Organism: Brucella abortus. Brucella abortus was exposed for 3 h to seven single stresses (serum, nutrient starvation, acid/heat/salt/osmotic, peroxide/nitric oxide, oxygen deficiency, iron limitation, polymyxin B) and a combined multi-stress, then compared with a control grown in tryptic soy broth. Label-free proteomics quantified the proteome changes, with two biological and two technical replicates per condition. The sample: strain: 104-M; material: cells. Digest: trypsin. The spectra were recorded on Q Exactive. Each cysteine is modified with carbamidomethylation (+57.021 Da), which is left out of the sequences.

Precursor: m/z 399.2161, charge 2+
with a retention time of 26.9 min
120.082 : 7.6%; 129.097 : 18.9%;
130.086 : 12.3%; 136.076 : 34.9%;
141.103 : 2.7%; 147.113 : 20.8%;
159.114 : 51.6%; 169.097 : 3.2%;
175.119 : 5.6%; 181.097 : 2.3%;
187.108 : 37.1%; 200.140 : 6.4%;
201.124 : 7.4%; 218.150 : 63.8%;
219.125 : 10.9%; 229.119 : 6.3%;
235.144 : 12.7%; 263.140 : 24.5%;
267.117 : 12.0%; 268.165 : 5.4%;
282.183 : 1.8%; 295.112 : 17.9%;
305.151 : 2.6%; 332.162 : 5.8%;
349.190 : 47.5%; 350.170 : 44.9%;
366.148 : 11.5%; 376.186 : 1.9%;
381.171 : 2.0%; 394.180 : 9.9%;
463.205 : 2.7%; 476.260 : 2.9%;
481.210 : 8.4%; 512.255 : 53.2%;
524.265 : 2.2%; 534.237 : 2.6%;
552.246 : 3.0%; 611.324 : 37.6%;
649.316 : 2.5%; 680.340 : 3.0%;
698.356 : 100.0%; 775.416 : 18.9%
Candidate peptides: {"VSVYMAK": "99%"}
Formula: C36H60N8O10S; Intensity explained: 87%; Cleavages seen: 6 of 6; From protein: enoyl-CoA hydratase (BruAb1_2157, Q57A82); Protein positions: 202-208; Organism: Brucella abortus; Residues whose order the peaks leave open: none
Ions assigned:
- y(1)-NH3, 130.086
- imm. Y, 136.076
- y(1), 147.113
- a(2), 159.114
- b(2)-H2O, 169.097
- b(2), 187.108
- y(2)-H2O, 200.140
- y(2)-NH3, 201.124
- y(2), 218.150
- VY-CO internal, 235.144
- VY internal, 263.140
- YM-CO internal, 267.117
- b(3)-H2O, 268.165
- YM internal, 295.112
- y(3)-NH3, 332.162
- y(3), 349.190
- SVY internal, 350.170
- YMA internal, 366.148
- VYM internal, 394.180
- SVYM internal, 481.210
- y(4), 512.255
- y(5), 611.324
- y(6)-H2O, 680.340
- y(6), 698.356